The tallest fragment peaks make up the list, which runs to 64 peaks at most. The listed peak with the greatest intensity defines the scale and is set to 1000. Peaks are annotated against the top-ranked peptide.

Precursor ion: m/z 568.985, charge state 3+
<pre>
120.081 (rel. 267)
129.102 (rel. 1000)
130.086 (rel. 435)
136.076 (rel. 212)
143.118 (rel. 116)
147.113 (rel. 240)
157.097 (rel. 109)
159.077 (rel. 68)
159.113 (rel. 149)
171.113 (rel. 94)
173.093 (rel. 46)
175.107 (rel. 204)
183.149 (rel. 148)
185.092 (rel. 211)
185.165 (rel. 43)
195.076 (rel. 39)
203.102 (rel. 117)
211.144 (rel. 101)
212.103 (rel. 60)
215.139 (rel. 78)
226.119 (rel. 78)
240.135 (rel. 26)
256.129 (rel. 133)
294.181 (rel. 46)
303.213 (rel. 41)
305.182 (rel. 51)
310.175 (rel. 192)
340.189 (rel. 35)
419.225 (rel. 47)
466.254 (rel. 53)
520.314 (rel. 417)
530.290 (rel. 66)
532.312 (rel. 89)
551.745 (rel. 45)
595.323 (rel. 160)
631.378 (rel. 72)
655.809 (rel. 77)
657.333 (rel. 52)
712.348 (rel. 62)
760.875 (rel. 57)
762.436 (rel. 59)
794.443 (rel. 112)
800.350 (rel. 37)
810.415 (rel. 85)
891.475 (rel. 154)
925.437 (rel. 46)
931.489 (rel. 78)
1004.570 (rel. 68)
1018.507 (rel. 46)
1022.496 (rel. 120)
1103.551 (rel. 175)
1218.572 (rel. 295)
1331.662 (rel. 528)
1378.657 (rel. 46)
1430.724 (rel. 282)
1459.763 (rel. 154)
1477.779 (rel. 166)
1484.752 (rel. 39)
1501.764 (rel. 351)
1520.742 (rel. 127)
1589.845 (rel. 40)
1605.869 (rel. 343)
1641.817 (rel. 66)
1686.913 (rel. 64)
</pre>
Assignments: 147.113 y1 +K; 310.175 y2 +Y; 520.314 y4 +PL; 762.436 y6 +EI; 891.475 y7 +E; 1004.570 y8 +L; 1477.779 y12; 1605.869 y13 +K; 129.102 y1-H2O; 130.086 y1-NH3; 1459.763 y12-H2O; 794.443 y13-H2O++; 211.144 b2-NH3; 340.189 b3-NH3; 136.076 imm. Y
Proposed peptide: VKEDKTLEEIPLYK (secure)
Chemical formula: C78H129N17O25
Calculated mass: 1703.9346 Da
Intensity explained: 41%
Backbone bonds with an ion: 8 of 13
Neutral mass: 1703.933 Da
Order not shown by the fragments: E3-T6, E9-I10, P11-L12

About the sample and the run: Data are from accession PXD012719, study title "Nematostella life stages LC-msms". Sample species: Nematostella vectensis. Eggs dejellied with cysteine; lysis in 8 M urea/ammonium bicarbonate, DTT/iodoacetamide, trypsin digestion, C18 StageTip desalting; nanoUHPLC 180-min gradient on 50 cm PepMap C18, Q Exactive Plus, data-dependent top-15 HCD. The protein sample was treated with trypsin for digestion. The software merged each recognised isotope cluster into one peak at charge 1.